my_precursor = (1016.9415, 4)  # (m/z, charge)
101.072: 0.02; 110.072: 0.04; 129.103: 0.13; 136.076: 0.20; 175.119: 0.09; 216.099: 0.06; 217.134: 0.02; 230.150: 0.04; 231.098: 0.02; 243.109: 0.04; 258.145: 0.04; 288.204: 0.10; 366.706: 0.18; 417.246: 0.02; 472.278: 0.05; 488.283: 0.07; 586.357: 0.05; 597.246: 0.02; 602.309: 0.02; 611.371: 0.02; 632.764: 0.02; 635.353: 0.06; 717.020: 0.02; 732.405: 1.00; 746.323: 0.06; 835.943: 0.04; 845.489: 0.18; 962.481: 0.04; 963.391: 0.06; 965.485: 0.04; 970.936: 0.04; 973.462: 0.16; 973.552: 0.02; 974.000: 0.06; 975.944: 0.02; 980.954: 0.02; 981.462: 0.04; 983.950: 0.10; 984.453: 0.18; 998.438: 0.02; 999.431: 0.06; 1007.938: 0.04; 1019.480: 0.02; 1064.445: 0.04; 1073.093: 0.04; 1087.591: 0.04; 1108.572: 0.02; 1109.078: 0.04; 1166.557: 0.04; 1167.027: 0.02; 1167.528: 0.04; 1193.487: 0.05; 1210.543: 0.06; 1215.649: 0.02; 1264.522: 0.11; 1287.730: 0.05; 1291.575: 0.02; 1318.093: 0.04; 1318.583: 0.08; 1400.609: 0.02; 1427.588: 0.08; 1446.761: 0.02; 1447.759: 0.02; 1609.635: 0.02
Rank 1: LEC[Carbamidomethyl]ESAC[Carbamidomethyl]TEAYSQSDEQYAC[Carbamidomethyl]HLGC[Carbamidomethyl]QNQLPFAELR (prob. 90%)
Monoisotopic mass: 4063.7081 Da
Error: +7.1 ppm
Intensity explained: 49%
From protein: Transmembrane protein 59 (TMEM59, Q9BXS4)
Position in protein: 94-127
Neutral mass: 4063.737 Da
Order taken from the database: L1-C24
Ion assignments:
101.072: immonium Q
110.072: immonium H
136.076: immonium Y
175.119: y1
216.099: int. SQ
231.098: int. TE
243.109: int. QN
288.204: y2
366.706: y6 2+
417.246: y3
488.283: y4
635.353: y5
732.405: y6
845.489: y7
973.552: y8
1087.591: y9
1215.649: y10

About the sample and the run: Taxonomy: Homo sapiens. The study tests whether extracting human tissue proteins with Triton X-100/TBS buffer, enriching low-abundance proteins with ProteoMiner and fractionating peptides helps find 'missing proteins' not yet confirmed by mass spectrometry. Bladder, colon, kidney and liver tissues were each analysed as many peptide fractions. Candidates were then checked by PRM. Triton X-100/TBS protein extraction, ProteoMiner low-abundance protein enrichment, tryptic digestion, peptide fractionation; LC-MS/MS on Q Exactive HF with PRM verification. Protease for the digest: trypsin. Fragmented using HCD.